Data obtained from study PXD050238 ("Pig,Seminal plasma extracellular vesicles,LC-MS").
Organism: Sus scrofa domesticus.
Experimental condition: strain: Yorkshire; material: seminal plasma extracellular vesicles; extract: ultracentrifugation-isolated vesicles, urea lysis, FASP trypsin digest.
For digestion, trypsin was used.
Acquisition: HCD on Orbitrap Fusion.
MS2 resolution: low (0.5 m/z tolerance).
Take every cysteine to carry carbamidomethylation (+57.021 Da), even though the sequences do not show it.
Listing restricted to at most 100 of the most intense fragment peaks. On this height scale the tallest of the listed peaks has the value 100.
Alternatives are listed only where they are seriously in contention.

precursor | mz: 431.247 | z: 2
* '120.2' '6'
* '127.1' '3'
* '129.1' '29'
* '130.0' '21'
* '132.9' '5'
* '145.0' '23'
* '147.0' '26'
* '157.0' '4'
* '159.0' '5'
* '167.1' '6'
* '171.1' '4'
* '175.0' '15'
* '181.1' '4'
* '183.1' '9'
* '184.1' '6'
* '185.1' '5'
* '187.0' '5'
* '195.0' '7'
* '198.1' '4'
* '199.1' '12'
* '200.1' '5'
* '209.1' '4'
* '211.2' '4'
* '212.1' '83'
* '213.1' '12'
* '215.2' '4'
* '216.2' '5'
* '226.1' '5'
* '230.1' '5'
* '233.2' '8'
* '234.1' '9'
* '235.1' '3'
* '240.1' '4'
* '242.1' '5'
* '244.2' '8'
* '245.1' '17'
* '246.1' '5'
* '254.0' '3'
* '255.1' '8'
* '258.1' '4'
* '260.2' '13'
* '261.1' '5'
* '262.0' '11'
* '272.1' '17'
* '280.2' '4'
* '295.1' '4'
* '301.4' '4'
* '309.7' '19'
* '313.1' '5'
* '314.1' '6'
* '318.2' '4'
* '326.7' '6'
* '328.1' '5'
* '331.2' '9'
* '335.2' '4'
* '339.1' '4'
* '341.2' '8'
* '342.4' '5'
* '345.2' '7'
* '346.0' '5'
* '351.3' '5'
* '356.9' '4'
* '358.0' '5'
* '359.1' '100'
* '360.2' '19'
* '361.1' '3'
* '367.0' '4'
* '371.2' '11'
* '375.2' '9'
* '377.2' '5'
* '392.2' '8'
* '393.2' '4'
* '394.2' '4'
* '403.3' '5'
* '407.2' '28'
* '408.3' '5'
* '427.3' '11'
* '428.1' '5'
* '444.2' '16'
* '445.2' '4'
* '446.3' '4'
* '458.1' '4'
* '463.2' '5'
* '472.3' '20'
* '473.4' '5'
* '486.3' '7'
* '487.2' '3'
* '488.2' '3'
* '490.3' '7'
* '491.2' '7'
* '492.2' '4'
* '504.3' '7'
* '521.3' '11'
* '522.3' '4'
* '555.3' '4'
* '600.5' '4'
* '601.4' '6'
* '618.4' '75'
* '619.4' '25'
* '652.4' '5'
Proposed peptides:
- SGVPNFLK, 99%
Share of listed intensity explained: 39% | Bonds covered: 6 of 7 | Observed mass: 860.479 Da | Residues the ladder does not order: S1-G2
Peak identities:
127.1 → b2-H2O
129.1 → y1-H2O
145.0 → b2
147.0 → y1
216.2 → a3
226.1 → b3-H2O
244.2 → b3
260.2 → y2
309.7 → y5++
341.2 → b4
359.1 → y6++
407.2 → y3
408.3 → y3 iso1
504.3 → y4-NH3
521.3 → y4
522.3 → y4 iso1
618.4 → y5
619.4 → y5 iso1